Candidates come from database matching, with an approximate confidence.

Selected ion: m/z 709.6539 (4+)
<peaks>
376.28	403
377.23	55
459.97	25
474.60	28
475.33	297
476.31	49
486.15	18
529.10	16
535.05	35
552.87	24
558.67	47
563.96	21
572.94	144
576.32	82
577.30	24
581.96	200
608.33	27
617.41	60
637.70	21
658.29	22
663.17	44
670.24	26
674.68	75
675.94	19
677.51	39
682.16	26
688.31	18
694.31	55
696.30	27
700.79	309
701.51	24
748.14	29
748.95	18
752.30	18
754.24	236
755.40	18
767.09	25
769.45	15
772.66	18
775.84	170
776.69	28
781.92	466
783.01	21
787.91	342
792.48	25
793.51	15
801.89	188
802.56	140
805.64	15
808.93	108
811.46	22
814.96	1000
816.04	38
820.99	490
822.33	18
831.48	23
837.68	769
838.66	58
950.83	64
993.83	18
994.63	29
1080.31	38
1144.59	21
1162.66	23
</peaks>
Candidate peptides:
- K(tmt)TASVLSK(tmt)DDVAPESGDTTVK(tmt): low, 50%
- (tmt)-KTASVLSK(tmt)DDVAPESGDTTVK(tmt): low, 45%
Protein: Ribosomal L1 domain-containing protein 1 (RSL1D1, O76021)
Protein positions: 311-331
Species: Homo sapiens
Neutral mass: 2834.586 Da
Assignments (best match):
376.28,y1
377.23,y1 13C
475.33,y2
476.31,y2 13C
576.32,y3
577.30,y3 13C
581.96,y9++
677.51,y4
754.24,b18+++
781.92,y13++
787.91,b19+++
792.48,y5
793.51,y5 13C
801.89,b11++
811.46,b6-H2O
820.99,b20+++
831.48,y6-H2O
837.68,b12++
1080.31,b17++
1162.66,y9

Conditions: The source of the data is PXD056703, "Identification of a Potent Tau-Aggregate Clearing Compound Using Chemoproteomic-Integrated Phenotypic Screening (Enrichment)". The biological source of the sample is Homo sapiens. Sample conditions: strain: SH-SY5Y; material: cell lysate; extract: streptavidin enrichment of probe-labelled proteins. The digest was prepared with trypsin. Instrument used: Orbitrap Fusion Lumos. Fragmentation used: CID. MS2 resolution: low (0.5 m/z tolerance).